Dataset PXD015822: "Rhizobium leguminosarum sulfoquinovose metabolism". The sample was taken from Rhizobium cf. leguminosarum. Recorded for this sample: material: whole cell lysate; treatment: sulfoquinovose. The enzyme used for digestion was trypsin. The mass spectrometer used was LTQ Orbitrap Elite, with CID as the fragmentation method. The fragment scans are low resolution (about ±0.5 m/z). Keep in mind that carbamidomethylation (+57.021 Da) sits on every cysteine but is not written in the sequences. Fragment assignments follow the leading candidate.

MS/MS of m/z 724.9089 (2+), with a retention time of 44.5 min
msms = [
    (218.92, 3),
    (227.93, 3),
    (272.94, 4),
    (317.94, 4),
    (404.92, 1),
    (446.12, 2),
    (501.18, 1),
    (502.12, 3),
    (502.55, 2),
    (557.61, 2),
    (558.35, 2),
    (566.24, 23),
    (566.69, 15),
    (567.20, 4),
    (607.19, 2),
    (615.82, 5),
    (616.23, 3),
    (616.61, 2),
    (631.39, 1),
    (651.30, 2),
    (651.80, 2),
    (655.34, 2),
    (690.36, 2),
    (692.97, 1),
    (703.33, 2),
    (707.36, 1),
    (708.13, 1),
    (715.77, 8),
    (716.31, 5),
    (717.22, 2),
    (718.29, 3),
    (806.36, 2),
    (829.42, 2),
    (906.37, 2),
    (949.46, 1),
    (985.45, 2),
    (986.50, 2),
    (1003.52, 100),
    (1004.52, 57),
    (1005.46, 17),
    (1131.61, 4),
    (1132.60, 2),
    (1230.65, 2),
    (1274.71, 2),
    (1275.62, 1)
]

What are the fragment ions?
718.29 y6, 906.37 y8 +TS, 1003.52 y9 +P, 502.12 y9 2+, 1131.61 y10 +K, 566.24 y10 2+, 615.82 y11 2+ +V, 651.30 y12 2+ +A, 218.92 b2 +FA, 317.94 b3 +V, 985.45 y9-H2O, 703.33 a7, 715.77 precursor-H2O 2+, 1004.52 y9 isotope, 1132.60 y10 isotope

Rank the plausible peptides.
FAVKPTSSILTER
Estimated confidence: near certain